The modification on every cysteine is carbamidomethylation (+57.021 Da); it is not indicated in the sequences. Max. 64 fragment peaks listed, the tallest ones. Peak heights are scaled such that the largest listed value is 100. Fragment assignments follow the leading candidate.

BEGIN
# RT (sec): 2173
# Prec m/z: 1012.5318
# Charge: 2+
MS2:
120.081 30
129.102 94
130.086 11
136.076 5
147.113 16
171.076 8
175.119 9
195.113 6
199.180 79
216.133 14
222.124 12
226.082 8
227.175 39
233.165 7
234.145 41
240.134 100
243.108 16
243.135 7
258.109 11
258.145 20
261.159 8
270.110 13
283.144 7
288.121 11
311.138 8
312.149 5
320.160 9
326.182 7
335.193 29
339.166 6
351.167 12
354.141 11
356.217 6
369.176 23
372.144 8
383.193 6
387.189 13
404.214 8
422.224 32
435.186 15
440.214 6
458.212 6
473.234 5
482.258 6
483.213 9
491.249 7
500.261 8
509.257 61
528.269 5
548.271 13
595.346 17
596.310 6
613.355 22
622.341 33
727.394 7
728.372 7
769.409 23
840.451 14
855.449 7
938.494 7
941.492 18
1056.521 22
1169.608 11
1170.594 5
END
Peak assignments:
y1+ +K 147.113
y2+ +S 234.145
y3+ +T 335.193
y4+ +S 422.224
y5+ +S 509.257
y6+ +L 622.341
y7+ +F 769.409
y8+ +A 840.451
y9+ +T 941.492
y10+ +D 1056.521
y11+ +I 1169.608
b2+ +LI 227.175
b3+ +E 356.217
b5+ +KE 613.355
b6+ +N 727.394
b7+ +Q 855.449
y1-H2O+ 129.102
y1-NH3+ 130.086
y2-H2O+ 216.133
y4-H2O+ 404.214
y5-H2O+ 491.249
b5-H2O+ 595.346
a2+ 199.180
int(FL-CO) 233.165
int(EK-H2O) 240.134
int(NQ) 243.108
int(IE) 243.135
int(EK) 258.145
int(FL) 261.159
int(DTA-H2O) 270.110
int(DTA) 288.121
int(TAF) 320.160
int(EKE-H2O) 369.176
int(EKE) 387.189
int(DTAF) 435.186
immonium F 120.081
Candidate: LIEKENQIDTAFLSSTSK
Certainty: 99%
Mods: none | Molecular formula: C88H146N22O32 | Calculated mass: 2023.0474 Da | Error: +0.8 ppm | Intensity explained: 81% | Bonds covered: 15 of 17 | Residues the ladder does not order: K4-E5

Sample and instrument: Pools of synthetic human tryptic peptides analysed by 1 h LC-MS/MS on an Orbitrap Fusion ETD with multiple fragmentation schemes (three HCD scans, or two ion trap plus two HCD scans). Sample details: run type: standard. Peptide fragmentation: HCD. These are synthetic peptides, not a digest.